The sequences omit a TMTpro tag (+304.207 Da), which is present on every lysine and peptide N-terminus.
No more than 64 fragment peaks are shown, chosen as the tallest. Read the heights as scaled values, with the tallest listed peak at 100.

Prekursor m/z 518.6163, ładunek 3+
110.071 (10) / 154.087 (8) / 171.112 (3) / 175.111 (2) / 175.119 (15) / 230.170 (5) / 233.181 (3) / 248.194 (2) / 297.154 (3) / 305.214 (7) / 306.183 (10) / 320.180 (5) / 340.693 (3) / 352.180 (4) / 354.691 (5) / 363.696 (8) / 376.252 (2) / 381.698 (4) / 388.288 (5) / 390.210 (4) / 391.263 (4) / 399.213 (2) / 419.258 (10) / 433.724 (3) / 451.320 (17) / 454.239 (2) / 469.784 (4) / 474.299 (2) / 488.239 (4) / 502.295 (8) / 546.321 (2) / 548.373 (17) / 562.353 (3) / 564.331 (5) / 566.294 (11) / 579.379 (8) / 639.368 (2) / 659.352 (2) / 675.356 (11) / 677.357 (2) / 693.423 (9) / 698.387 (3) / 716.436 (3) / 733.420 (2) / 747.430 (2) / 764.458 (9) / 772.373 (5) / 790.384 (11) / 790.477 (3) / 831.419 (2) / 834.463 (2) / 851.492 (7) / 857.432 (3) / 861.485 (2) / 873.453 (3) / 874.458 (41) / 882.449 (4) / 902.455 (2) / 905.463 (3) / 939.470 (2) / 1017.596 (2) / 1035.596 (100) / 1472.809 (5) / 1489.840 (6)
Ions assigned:
- 451.32: y1
- 675.36: a3
- 566.29: b2
- 790.38: b4
- 110.07: imm(H)
- 419.26: b1
- 764.46: y4
- 693.42: y3
- 502.30: b2-CH4SO
- 579.38: y2
- 305.21: tag ion
- 851.49: y5
- 772.37: b4-H2O
- 352.18: b3^2
- 488.24: b6^2
- 391.26: a1
- 562.35: y2-NH3
- 834.46: y5-NH3
- 747.43: y4-NH3
Call: NM(ox)HSANQK (0.99)
Modifications: oxidation on M2
Chemical formula: C52[13C]14H110N16[15N]4O20S
Theoretical neutral mass: 1552.8277 Da
Backbone bonds with an ion: 7 of 7
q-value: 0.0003
Protein: Perilipin-2 (Plin2, P43883)
Position in protein: 264-271
Protein's organism: Mus musculus
Order not shown by the fragments: none

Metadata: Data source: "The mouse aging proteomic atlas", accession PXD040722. organism=Mus musculus. Sample conditions: strain: C57BL/6J; genotype: wild type; mixed in run: ages 6, 15, 24 and 30 months. The digestion used trypsin. The experiment used Orbitrap Fusion Lumos as its mass spectrometer.